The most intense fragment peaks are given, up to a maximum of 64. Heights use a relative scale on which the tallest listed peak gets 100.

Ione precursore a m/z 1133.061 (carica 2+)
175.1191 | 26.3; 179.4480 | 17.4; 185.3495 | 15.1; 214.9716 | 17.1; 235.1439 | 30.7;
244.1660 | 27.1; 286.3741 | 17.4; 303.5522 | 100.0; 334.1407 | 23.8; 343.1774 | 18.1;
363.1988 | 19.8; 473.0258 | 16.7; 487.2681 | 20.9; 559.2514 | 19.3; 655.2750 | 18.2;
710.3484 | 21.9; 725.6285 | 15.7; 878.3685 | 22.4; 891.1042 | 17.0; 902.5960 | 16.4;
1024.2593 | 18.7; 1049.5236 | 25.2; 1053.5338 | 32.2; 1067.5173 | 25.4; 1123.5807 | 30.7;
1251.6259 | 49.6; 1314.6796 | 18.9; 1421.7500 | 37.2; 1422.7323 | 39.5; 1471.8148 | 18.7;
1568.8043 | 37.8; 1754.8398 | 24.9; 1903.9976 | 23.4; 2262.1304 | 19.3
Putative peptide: YVTFGEFGLQATTTSWITSR
Reliability: probable, 90%
Not ruled out: nothing close
PTMs: none | Formula: C104H153N25O32 | Intensity explained: 32% | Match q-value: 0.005 | Protein's organism: Staphylococcus aureus | Precursor neutral mass: 2264.107 Da | Termini: one end was not made by the enzyme
What each peak is:
y11: 1251.6259
y14: 1568.8043
y13: 1421.7500
a2: 235.1439
y10: 1123.5807
y1: 175.1191
y16: 1754.8398
internal FGE: 334.1407
y3: 363.1988

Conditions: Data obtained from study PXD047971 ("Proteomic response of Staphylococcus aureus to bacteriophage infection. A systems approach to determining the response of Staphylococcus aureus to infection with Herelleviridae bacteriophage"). Sample organism: Staphylococcus aureus. Recorded for this sample: strain: SA191REV (sequence type 239); material: cells; medium: LB. The peptides come from proteins digested with trypsin. Instrument used: Q Exactive HF.